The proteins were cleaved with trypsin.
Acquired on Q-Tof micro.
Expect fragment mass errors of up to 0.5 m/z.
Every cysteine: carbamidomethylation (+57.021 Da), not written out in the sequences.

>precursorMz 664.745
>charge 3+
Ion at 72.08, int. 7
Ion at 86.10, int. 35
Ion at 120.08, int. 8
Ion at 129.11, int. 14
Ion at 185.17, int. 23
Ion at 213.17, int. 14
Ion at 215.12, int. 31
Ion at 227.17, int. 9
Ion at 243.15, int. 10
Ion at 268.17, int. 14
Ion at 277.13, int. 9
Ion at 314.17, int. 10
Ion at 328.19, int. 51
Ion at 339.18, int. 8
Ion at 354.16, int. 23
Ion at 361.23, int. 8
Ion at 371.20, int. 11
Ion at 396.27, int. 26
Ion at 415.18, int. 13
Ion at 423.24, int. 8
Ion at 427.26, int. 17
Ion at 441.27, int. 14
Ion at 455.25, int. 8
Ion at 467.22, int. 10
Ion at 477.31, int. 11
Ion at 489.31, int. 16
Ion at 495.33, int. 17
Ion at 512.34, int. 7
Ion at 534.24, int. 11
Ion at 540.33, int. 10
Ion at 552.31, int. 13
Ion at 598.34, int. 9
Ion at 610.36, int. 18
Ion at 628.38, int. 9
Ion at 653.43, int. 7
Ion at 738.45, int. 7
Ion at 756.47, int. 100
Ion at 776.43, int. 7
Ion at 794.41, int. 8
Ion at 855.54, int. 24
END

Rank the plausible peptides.
IVDVLLEQNIVPGIKVDK - 0.99

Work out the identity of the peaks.
| m/z | ion |
|---|---|
| 72.08 | Imm-V |
| 86.10 | Imm-L/I |
| 129.11 | y1-H2O |
| 185.17 | a2 |
| 213.17 | b2 |
| 328.19 | b3 |
| 361.23 | y3 |
| 427.26 | b4 |
| 489.31 | y4 |
| 512.34 | a5 |
| 540.33 | b5 |
| 653.43 | b6 |
| 738.45 | y7-H2O |
| 756.47 | y7 |
| 855.54 | y8 |

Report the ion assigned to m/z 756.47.
m/z 756.47 corresponds to y7, i.e. the last 7 residues (PGIKVDK), charge 1+.

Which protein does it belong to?
Fructose-bisphosphate aldolase (VNO77_36056, A0AAN9KA07, Canavalia gladiata), residues 131 to 148.